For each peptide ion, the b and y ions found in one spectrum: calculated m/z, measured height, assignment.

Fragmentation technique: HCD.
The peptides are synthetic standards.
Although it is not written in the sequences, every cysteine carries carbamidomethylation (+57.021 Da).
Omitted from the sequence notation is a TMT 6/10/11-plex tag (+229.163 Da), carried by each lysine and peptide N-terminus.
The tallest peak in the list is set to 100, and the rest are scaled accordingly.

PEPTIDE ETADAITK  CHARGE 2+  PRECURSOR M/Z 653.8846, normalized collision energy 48
<pre>
Mz=359.2128 y=49 ion=b1
Mz=376.2757 y=65 ion=y1
Mz=460.2605 y=24 ion=b2
Mz=477.3234 y=38 ion=y2
Mz=531.2976 y=11 ion=b3
Mz=590.4075 y=9 ion=y3
Mz=646.3245 y=100 ion=b4
Mz=661.4446 y=16 ion=y4
Mz=717.3616 y=36 ion=b5
Mz=776.4716 y=3 ion=y5
Mz=830.4457 y=8 ion=b6
Mz=847.5087 y=2 ion=y6
Mz=948.5563 y=2 ion=y7
</pre>

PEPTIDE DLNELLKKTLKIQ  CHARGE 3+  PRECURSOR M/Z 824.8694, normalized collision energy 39
<pre>
Mz=147.0764 y=13 ion=y1
Mz=260.1605 y=4 ion=y2
Mz=345.1971 y=100 ion=b1
Mz=458.2812 y=34 ion=b2
Mz=572.3242 y=21 ion=b3
Mz=594.9077 y=3 ion=y6^2+
Mz=617.4184 y=19 ion=y3
Mz=642.9000 y=7 ion=b7^2+
Mz=701.3668 y=42 ion=b4
Mz=730.5024 y=12 ion=y4
Mz=773.5366 y=7 ion=y7^2+
Mz=814.4508 y=26 ion=b5
Mz=821.5290 y=9 ion=b8^2+
Mz=830.0786 y=5 ion=y8^2+
Mz=831.5501 y=16 ion=y5
Mz=872.0528 y=9 ion=b9^2+
Mz=886.6207 y=7 ion=y9^2+
Mz=927.5349 y=15 ion=b6
Mz=928.5948 y=10 ion=b10^2+
Mz=951.1420 y=2 ion=y10^2+
Mz=1008.1634 y=7 ion=y11^2+
Mz=1064.7054 y=7 ion=y12^2+
Mz=1188.8080 y=7 ion=y6
Mz=1284.7927 y=6 ion=b7
</pre>

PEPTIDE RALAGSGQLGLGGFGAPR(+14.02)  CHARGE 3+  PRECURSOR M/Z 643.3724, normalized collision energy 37
<pre>
Mz=189.1346 y=7 ion=y1
Mz=193.6393 y=1 ion=b1^2+
Mz=281.1608 y=3 ion=y5^2+
Mz=285.6999 y=2 ion=b3^2+
Mz=286.1874 y=10 ion=y2
Mz=321.2184 y=2 ion=b4^2+
Mz=349.7292 y=2 ion=b5^2+
Mz=357.2245 y=3 ion=y3
Mz=386.2713 y=2 ion=b1
Mz=393.2452 y=4 ion=b6^2+
Mz=394.7243 y=1 ion=y8^2+
Mz=414.2459 y=24 ion=y4
Mz=421.7559 y=11 ion=b7^2+
Mz=485.7852 y=100 ion=b8^2+
Mz=542.3273 y=30 ion=b9^2+
Mz=561.3143 y=9 ion=y5
Mz=570.8380 y=73 ion=b10^2+
Mz=618.3358 y=20 ion=y6
Mz=627.3800 y=13 ion=b11^2+
Mz=641.4296 y=2 ion=b4
Mz=655.8907 y=11 ion=b12^2+
Mz=675.3573 y=79 ion=y7
Mz=684.4015 y=9 ion=b13^2+
Mz=698.4510 y=2 ion=b5
Mz=757.9357 y=3 ion=b14^2+
Mz=785.4831 y=3 ion=b6
Mz=786.4464 y=6 ion=b15^2+
Mz=788.4413 y=16 ion=y8
Mz=821.9650 y=2 ion=b16^2+
Mz=842.5046 y=10 ion=b7
Mz=845.4628 y=50 ion=y9
Mz=958.5469 y=12 ion=y10
Mz=970.5632 y=21 ion=b8
Mz=1083.6472 y=2 ion=b9
Mz=1140.6687 y=10 ion=b10
</pre>

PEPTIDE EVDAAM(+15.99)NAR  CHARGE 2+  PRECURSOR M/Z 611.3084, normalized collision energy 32
<pre>
Mz=175.1190 y=23 ion=y1
Mz=246.1561 y=4 ion=y2
Mz=359.2128 y=22 ion=b1
Mz=432.2056 y=2 ion=y8^2+
Mz=458.2812 y=12 ion=b2
Mz=573.3082 y=100 ion=b3
Mz=644.3453 y=20 ion=b4
Mz=649.3086 y=35 ion=y6
Mz=715.3824 y=41 ion=b5
Mz=764.3356 y=6 ion=y7
Mz=862.4178 y=12 ion=b6
Mz=863.4040 y=12 ion=y8
Mz=976.4607 y=6 ion=b7
Mz=1047.4978 y=7 ion=b8
</pre>